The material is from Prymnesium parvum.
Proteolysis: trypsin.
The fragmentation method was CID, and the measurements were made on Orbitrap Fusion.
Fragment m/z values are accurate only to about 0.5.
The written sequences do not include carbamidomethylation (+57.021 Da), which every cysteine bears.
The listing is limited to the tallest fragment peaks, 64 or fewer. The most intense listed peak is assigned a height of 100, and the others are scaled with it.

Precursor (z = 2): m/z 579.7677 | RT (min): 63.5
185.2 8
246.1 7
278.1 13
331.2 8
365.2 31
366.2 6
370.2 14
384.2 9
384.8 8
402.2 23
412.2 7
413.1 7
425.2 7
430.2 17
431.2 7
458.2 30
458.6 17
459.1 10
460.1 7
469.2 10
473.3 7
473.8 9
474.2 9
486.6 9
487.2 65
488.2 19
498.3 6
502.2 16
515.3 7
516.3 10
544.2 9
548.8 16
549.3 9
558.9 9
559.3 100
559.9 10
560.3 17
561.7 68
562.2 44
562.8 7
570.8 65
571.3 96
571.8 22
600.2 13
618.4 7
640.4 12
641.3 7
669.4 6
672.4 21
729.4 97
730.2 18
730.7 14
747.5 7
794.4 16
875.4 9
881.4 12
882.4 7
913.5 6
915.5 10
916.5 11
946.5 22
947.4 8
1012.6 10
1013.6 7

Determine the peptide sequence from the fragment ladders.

A neutral mass of 1157.521 Da follows from the precursor at m/z 579.7677 with charge 2+.

The y ions, taken from the C-terminus, build up from water plus a proton (19.018):
y2 278.1: +259.1 = tentatively C(+57.02) + V, or K/Q + M, order unknown
y3 365.2: +87.1 = S
y4 502.2: +137.0 = H
y5 559.3: +57.1 = G
y6 672.4: +113.1 = L/I
y7 729.4: +57.0 = G
y8 915.5: +186.1 = W
Between the last y ion and the whole peptide (MH+): 243.0 = tentatively D + K/Q, or E + N, or G + W, or R + S, order unknown

Starting from a proton (1.007), the b series reads from the N-terminus:
b 430.2: +429.2 = an unread stretch
b 487.2: +57.0 = G
b 600.2: +113.0 = L/I
b 794.4: +194.2 = tentatively G + H, or P + P, order unknown
b 881.4: +87.0 = S
End of the b ladder to MH+ - H2O: 259.1 = tentatively C(+57.02) + V, or K/Q + M, order unknown

Partial sequence: <gap 243.0>WGLGHS<gap 259.1>. I and L are not distinguished.

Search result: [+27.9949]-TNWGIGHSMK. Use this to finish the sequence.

[+27.9949]-TN accounts for the 243.0 gap (calc. 243.086).
MK accounts for the 259.1 gap (calc. 259.135).
Calculated mass 1157.529 Da; observed 1157.521 Da.

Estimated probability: 90%
Fragment assignments: 278.1 [y2], 365.2 [y3], 366.2 [y3 iso1], 402.2 [a3], 412.2 [b3-H2O], 430.2 [b3], 431.2 [b3 iso1], 458.2 [y8²⁺], 469.2 [b4-H2O], 487.2 [b4], 488.2 [b4 iso1], 502.2 [y4], 515.3 [y9²⁺], 559.3 [y5], 571.3 [prec-H2O²⁺], 600.2 [b5], 672.4 [y6], 729.4 [y7], 794.4 [b7], 881.4 [b8], 882.4 [b8 iso1], 915.5 [y8], 1012.6 [b9 or y9-NH3]